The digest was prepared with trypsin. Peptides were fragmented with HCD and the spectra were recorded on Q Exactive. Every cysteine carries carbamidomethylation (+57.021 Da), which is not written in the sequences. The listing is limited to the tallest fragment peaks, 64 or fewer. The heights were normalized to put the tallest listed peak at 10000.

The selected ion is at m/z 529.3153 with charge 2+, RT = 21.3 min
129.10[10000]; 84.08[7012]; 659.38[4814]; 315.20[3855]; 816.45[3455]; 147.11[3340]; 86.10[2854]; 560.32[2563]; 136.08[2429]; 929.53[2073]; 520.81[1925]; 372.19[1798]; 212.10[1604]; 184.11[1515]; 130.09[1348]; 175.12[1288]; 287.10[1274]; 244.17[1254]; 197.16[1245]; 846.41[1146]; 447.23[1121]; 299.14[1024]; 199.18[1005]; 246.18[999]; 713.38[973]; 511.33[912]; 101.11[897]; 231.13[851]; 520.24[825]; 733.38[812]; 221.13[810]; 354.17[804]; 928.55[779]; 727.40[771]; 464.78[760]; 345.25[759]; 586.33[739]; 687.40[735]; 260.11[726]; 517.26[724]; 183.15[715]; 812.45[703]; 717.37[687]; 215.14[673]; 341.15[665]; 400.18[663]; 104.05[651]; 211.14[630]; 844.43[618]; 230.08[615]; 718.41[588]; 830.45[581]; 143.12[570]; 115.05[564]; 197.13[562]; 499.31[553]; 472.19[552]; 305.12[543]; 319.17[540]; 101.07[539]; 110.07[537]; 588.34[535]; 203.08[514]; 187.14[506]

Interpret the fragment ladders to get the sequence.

The 2+ precursor at m/z 529.3153 corresponds to a neutral mass of 1056.616 Da.

y series, read from the C-terminus, beginning at water plus a proton (19.018):
y1 147.11: +128.09 = K
y2 246.18: +99.07 = V
y3 345.25: +99.07 = V
y5 588.34: +243.09 = a gap that could be D + Q, or E + N, or G + W
y6 687.40: +99.06 = V
y7 816.45: +129.05 = E
y8 929.53: +113.08 = L/I
What remains between the final y ion and the whole peptide (MH+)? 128.09 = K

b ions read from the N-terminal end; the starting point is a proton (1.007):
b 713.38: +712.37 = an unresolved gap
b 812.45: +99.07 = V
The gap from the last b ion to the whole peptide (MH+, less water) is 227.16, which corresponds to a gap that could be K + V

That gives KLEV(243.09 Da)VVK; these steps do not settle the rest. Each L may be isoleucine.

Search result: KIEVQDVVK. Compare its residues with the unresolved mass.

The gap of 243.09 is QD, calculated 243.086.
Peptide mass: 1056.618 Da (calculated).

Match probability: 99%
Peak annotations: 84.08 immonium K-NH3, 86.10 immonium L/I, 101.07 immonium Q, 101.11 a1, 129.10 y1-H2O, 130.09 y1-NH3, 147.11 y1, 246.18 y2, 345.25 y3, 588.34 y5, 687.40 y6, 713.38 b6, 812.45 b7, 816.45 y7, 929.53 y8